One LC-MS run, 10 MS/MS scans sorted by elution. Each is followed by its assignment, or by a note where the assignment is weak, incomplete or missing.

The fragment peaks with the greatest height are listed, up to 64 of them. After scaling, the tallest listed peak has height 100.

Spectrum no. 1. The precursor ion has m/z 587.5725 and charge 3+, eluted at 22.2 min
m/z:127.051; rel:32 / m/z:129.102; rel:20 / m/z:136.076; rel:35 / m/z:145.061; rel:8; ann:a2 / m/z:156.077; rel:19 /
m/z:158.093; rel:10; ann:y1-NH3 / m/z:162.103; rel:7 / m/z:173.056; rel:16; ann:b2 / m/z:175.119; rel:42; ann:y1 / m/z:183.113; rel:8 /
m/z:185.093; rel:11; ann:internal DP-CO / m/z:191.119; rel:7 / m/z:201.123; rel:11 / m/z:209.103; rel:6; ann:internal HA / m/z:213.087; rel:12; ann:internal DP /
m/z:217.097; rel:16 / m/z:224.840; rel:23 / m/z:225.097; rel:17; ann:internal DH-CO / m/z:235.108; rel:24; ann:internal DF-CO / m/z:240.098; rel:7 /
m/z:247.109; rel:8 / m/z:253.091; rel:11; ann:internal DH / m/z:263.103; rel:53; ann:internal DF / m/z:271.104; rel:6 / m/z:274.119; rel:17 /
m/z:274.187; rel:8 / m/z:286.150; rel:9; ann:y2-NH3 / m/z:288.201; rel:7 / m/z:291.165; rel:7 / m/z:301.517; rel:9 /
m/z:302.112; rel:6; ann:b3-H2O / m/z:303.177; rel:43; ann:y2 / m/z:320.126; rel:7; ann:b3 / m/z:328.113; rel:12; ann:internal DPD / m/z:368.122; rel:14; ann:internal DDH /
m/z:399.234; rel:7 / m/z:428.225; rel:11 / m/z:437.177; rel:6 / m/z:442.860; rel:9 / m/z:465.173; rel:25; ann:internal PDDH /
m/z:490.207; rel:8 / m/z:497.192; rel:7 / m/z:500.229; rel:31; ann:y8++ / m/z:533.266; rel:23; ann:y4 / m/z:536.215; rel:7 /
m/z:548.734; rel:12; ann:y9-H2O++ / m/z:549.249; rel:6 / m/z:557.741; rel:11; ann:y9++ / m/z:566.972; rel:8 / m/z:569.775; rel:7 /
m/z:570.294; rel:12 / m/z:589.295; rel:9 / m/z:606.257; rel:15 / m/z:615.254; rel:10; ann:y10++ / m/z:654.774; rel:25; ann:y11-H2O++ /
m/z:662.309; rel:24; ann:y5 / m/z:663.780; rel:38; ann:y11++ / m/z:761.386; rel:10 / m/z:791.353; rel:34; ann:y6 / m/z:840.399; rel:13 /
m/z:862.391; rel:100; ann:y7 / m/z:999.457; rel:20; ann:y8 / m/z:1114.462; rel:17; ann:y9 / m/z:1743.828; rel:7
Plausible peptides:
1. GDFDPDDHAEETEQR (secure)
Theoretical neutral mass: 1759.6922 Da | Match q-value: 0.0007 | Precursor neutral mass: 1759.696 Da

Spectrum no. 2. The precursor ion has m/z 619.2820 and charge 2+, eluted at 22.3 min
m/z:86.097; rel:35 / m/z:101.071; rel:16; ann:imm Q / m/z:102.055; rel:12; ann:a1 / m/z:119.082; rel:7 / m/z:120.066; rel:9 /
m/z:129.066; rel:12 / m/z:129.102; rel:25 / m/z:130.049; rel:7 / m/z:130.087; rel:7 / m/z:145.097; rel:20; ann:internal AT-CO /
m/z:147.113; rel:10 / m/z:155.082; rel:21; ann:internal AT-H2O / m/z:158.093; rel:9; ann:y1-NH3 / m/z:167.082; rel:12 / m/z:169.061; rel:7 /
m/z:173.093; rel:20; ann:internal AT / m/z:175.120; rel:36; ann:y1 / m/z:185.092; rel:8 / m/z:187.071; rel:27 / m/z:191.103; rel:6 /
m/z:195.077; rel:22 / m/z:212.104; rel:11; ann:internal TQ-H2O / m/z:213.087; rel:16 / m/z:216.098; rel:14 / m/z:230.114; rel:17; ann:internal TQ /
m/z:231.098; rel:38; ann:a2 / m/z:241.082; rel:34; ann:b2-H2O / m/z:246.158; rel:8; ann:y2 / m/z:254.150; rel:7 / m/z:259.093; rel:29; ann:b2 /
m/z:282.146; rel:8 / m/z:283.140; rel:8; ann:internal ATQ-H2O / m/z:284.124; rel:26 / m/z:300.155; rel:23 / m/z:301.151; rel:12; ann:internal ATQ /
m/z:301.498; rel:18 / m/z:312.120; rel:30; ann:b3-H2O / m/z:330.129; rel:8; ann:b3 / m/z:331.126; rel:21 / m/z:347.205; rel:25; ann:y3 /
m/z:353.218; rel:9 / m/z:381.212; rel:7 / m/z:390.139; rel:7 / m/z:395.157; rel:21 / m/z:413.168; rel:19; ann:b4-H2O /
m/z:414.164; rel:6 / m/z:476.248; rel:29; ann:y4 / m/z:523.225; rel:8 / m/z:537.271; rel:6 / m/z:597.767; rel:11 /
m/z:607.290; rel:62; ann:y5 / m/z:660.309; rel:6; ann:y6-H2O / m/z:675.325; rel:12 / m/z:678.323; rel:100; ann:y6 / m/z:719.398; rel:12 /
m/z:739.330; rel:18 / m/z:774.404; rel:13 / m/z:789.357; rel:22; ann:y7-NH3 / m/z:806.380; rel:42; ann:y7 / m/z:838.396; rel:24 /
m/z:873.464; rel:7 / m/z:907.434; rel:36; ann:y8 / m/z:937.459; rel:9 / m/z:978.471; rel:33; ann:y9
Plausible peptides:
1. EEATQAMETAR isolated at M+1 (secure)
Theoretical neutral mass: 1235.5452 Da | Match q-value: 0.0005 | Precursor neutral mass: 1236.549 Da (M+1 peak)

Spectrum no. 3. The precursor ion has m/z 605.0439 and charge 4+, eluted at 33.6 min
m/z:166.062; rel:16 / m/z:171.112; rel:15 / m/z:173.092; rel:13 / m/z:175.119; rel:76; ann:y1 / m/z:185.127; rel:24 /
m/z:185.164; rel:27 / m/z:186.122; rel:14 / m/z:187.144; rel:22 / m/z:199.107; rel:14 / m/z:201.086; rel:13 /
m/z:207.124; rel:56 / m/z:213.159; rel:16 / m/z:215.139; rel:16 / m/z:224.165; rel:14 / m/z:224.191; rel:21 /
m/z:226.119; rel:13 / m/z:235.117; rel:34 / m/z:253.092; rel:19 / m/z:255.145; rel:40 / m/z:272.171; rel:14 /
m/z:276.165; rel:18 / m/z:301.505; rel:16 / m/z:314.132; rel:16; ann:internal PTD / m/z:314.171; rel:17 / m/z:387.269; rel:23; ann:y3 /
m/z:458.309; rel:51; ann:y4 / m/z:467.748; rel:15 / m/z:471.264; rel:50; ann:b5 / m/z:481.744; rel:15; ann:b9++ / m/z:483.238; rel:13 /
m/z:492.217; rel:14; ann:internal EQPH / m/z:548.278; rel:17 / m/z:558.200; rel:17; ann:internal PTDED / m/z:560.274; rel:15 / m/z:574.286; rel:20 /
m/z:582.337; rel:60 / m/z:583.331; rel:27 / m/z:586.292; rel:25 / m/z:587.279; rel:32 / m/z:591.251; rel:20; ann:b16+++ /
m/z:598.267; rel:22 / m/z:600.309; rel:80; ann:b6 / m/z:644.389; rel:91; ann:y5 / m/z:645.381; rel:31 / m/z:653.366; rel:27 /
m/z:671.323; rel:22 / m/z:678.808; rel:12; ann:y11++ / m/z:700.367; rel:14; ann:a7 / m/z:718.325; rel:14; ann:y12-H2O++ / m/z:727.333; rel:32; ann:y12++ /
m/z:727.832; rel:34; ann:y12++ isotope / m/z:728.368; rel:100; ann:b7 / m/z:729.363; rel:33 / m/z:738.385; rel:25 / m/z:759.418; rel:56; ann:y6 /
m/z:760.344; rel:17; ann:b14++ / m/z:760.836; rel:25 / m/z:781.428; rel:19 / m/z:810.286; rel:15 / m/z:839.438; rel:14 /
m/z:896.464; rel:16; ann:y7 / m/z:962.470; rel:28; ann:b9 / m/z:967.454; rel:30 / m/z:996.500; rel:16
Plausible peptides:
1. RGVSAEQPHPTDEDHDWALVR isolated at M+2 (secure)
Theoretical neutral mass: 2414.1363 Da | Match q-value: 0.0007 | Precursor neutral mass: 2416.146 Da (M+2 peak)

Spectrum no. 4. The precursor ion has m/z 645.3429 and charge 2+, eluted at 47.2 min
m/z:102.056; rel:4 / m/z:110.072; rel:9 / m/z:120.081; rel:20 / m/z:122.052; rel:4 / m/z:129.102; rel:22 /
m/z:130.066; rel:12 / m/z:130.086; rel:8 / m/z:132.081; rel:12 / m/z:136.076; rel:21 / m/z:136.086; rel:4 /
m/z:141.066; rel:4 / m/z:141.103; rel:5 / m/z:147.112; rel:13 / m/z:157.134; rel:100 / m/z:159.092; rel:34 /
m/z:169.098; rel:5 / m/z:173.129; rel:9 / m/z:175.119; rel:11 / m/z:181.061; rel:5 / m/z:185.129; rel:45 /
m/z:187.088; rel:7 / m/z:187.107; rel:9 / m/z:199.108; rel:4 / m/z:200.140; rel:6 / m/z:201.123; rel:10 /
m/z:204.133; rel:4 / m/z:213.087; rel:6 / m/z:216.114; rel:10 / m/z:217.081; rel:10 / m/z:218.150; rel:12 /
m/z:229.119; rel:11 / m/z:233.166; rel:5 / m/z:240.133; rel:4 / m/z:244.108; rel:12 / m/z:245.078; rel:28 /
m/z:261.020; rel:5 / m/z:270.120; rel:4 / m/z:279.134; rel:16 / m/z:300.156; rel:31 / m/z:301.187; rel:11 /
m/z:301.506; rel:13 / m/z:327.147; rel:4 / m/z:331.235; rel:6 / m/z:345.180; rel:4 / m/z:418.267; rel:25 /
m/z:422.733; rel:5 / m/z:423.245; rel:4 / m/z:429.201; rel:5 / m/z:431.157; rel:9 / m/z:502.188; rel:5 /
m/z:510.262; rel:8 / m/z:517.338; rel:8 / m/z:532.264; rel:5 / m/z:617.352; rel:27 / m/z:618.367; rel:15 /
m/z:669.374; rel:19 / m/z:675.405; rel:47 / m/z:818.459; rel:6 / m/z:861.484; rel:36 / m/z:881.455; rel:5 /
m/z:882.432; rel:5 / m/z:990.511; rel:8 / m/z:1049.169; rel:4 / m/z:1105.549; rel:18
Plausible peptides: none found
Precursor neutral mass: 1288.671 Da

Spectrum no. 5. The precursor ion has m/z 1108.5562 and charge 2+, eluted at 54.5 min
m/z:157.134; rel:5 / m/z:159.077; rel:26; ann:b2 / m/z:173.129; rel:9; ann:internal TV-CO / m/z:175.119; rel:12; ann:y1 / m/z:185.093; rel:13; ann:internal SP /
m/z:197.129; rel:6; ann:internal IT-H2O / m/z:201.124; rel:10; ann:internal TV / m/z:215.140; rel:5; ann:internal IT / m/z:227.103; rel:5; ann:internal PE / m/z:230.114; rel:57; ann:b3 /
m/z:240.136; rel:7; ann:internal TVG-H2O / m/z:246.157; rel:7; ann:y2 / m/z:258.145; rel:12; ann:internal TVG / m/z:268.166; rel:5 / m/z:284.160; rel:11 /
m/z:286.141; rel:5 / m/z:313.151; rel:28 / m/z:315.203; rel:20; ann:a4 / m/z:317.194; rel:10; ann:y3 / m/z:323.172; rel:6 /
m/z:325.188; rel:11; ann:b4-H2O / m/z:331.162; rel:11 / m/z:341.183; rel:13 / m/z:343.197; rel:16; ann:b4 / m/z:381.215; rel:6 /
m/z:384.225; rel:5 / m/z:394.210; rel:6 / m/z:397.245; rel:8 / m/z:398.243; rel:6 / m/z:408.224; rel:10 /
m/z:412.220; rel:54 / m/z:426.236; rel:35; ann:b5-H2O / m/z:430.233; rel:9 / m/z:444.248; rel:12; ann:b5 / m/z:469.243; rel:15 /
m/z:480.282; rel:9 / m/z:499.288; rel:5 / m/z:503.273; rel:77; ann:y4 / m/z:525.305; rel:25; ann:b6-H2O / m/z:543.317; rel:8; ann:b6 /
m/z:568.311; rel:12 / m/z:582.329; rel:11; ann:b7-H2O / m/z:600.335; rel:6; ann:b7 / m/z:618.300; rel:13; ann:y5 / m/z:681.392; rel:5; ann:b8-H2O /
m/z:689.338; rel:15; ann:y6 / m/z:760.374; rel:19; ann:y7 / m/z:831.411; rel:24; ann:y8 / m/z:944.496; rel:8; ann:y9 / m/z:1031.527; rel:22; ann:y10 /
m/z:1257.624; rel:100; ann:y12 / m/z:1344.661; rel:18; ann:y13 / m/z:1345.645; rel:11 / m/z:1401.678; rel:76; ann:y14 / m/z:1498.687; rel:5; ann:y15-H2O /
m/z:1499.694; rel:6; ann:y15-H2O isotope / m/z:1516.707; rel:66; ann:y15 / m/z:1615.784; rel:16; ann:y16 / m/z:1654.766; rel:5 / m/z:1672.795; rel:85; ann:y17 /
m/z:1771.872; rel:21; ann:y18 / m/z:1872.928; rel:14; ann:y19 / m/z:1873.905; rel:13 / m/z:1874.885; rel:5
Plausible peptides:
1. TGAITVGVDGSPESLAAADWAAR isolated at M+1 (secure)
Theoretical neutral mass: 2214.0917 Da | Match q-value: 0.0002 | Precursor neutral mass: 2215.098 Da (M+1 peak)

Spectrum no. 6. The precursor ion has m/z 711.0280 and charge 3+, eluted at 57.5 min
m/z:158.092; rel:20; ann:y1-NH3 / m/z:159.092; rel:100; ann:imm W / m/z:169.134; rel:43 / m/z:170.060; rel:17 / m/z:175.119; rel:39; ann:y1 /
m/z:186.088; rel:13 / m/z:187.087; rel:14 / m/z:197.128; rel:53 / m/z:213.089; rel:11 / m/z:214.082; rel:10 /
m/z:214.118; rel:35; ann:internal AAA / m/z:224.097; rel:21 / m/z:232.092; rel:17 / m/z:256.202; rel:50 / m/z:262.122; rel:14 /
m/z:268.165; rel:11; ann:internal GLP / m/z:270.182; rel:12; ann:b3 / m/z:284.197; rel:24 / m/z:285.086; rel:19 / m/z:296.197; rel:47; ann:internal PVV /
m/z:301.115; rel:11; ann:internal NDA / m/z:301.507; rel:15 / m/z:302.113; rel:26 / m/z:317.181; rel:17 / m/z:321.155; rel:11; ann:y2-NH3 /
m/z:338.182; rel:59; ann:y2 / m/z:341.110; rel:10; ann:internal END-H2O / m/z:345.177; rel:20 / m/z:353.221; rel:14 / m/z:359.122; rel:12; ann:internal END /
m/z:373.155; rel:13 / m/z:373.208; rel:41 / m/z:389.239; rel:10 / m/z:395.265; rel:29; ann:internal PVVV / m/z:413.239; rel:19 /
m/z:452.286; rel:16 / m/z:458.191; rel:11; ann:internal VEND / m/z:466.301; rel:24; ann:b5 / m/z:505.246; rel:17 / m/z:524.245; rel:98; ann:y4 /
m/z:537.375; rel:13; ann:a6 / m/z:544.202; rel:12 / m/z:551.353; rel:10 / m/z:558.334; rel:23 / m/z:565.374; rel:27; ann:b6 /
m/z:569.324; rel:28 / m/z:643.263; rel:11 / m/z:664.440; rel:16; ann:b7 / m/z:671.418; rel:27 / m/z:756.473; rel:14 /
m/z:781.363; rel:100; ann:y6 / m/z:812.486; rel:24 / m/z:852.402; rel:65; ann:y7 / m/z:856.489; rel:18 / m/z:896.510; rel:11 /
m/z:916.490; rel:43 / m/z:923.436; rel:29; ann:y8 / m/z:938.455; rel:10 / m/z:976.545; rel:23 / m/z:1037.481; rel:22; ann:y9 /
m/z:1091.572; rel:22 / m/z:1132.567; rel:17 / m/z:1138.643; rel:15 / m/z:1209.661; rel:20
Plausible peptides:
1. VGLPVVVENDANAAAWGEYR isolated at M+1 (secure)
Theoretical neutral mass: 2129.0542 Da | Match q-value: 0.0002 | Precursor neutral mass: 2130.062 Da (M+1 peak)

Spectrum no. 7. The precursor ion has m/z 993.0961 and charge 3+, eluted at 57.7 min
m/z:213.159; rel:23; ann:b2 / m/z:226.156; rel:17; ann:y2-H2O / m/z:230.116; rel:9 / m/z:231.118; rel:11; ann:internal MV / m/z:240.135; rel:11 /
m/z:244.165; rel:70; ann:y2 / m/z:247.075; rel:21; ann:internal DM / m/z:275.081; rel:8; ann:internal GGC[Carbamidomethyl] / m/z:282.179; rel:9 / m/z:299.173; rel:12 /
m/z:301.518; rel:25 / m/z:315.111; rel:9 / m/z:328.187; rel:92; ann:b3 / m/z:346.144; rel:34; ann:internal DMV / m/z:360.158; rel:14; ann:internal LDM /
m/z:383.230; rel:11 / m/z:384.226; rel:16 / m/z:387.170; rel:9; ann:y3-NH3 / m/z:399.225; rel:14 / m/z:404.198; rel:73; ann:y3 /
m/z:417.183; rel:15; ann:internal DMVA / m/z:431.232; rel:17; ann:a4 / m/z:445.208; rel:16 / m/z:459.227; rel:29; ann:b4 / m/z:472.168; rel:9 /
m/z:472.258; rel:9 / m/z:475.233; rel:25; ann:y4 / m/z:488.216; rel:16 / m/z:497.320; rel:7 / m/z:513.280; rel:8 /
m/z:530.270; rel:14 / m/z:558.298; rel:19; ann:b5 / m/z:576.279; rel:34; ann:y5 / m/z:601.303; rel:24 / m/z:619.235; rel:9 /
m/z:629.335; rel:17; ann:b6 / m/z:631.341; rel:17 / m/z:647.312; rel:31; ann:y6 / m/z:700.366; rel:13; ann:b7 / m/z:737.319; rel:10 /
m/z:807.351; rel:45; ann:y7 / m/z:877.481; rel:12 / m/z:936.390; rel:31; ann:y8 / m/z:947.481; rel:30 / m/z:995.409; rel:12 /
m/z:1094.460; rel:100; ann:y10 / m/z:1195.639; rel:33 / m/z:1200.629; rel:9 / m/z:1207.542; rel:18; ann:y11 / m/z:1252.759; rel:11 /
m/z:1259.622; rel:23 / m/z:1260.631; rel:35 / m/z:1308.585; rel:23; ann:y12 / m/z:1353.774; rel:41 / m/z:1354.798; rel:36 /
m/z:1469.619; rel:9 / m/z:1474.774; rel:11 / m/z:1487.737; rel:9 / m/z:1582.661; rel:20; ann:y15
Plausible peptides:
1. VLDMVAAMDDEGFGGC[Carbamidomethyl]TLTGEC[Carbamidomethyl]ATAC[Carbamidomethyl]PK isolated at M+1 (secure)
Theoretical neutral mass: 2975.2479 Da | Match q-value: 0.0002 | Precursor neutral mass: 2976.266 Da (M+1 peak)

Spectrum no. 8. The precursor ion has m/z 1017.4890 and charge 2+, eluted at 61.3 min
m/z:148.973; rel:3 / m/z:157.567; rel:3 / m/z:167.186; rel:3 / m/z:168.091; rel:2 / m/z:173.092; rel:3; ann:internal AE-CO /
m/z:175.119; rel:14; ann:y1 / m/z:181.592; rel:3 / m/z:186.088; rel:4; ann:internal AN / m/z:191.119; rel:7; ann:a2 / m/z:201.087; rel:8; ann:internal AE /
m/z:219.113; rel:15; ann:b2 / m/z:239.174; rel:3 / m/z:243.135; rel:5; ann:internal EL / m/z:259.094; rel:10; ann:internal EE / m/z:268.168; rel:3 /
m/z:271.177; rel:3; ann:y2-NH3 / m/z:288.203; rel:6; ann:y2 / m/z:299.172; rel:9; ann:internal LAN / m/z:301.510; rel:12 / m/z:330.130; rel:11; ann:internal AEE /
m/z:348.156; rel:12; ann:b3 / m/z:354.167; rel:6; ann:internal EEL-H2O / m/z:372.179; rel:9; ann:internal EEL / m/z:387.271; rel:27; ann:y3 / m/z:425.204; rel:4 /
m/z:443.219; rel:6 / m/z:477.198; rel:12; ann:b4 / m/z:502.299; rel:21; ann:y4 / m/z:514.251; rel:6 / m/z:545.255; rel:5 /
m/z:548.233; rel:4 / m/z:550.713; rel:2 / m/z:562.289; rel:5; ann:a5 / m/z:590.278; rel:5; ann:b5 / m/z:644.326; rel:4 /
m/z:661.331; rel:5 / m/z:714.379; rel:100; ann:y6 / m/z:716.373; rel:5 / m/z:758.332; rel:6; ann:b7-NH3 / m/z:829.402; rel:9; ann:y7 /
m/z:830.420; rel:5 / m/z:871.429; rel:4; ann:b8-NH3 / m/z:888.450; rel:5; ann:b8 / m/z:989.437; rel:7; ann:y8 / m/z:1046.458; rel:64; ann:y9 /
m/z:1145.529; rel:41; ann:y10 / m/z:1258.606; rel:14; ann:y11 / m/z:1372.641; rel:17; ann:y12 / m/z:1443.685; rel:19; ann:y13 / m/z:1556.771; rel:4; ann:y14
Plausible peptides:
1. FAEELANLVGC[Carbamidomethyl]DPDDVLR isolated at M+1 (secure)
Theoretical neutral mass: 2031.9572 Da | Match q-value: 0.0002 | Precursor neutral mass: 2032.963 Da (M+1 peak)

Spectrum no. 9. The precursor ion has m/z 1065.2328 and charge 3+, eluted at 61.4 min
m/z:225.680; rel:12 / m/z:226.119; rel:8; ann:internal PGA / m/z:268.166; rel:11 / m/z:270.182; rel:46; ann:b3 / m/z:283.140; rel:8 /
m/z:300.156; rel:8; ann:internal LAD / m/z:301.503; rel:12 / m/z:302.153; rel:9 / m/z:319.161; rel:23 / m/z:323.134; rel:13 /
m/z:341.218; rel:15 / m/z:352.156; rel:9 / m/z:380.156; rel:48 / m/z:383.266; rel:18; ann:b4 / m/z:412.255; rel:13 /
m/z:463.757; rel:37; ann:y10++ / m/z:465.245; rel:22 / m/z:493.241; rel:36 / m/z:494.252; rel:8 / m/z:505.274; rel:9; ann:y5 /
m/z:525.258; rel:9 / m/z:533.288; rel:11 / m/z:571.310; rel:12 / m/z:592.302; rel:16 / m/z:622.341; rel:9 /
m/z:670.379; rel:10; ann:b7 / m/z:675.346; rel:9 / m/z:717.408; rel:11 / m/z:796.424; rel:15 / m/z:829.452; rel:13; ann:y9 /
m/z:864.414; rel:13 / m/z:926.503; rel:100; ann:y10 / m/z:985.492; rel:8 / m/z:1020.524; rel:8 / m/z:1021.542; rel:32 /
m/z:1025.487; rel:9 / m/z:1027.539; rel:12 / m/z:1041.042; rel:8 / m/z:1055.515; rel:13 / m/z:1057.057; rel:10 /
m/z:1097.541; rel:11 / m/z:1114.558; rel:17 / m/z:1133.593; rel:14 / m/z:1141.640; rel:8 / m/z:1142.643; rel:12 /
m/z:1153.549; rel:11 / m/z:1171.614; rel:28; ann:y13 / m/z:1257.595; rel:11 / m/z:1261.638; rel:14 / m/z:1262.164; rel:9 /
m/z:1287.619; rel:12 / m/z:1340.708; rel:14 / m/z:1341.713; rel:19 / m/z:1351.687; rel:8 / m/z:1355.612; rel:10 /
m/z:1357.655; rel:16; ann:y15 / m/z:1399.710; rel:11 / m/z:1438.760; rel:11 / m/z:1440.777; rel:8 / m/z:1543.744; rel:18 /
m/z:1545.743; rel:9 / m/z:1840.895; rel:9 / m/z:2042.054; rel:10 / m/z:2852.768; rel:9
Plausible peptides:
1. AVVLADTPEELRQGLAAVADGSTPPGAVTGTAR isolated at M+3 (favoured)
2. AVVLADTPEELRQ[Deamidated]GLAAVADGSTPPGAVTGTAR isolated at M+2 (outside chance)
Precursor neutral mass: 3192.677 Da (M+3 peak)

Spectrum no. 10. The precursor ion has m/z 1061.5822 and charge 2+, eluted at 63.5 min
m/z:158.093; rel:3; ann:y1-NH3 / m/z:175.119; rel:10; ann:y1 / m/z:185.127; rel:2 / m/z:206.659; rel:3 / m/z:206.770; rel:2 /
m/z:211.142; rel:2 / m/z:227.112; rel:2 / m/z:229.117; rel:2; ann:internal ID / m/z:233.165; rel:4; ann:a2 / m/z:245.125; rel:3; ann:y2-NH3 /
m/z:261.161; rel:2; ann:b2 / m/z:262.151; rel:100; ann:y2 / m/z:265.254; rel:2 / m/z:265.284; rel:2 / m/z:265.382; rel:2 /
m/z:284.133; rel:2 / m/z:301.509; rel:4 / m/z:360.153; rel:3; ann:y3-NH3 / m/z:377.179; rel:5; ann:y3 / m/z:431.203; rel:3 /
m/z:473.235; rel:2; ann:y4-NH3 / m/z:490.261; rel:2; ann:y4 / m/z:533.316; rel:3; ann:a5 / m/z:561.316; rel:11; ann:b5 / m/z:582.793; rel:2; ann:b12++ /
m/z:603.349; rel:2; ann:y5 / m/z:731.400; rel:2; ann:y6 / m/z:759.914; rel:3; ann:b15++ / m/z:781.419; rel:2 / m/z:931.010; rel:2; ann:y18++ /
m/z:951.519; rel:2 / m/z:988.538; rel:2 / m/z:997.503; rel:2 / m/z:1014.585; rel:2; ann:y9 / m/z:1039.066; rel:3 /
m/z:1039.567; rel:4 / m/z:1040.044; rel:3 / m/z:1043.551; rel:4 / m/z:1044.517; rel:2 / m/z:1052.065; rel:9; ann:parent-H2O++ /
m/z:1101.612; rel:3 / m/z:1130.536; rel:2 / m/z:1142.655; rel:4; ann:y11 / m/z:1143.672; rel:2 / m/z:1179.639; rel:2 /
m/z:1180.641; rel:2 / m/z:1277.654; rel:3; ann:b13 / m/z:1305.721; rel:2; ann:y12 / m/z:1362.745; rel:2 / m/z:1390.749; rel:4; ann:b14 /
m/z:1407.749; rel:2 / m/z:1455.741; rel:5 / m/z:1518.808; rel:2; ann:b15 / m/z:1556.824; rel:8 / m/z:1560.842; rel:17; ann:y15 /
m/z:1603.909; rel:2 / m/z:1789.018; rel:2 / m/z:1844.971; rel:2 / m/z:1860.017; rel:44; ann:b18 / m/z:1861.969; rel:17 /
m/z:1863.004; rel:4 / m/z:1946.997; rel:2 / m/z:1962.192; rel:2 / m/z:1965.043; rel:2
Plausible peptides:
1. IFGSRPGTYGAGLLQLIDSR isolated at M+1 (secure)
Theoretical neutral mass: 2120.1378 Da | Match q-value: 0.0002 | Precursor neutral mass: 2121.150 Da (M+1 peak)

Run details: Sample: Streptomyces peucetius subsp. caesius. Proteolysis: trypsin. Acquired on Q Exactive HF with HCD.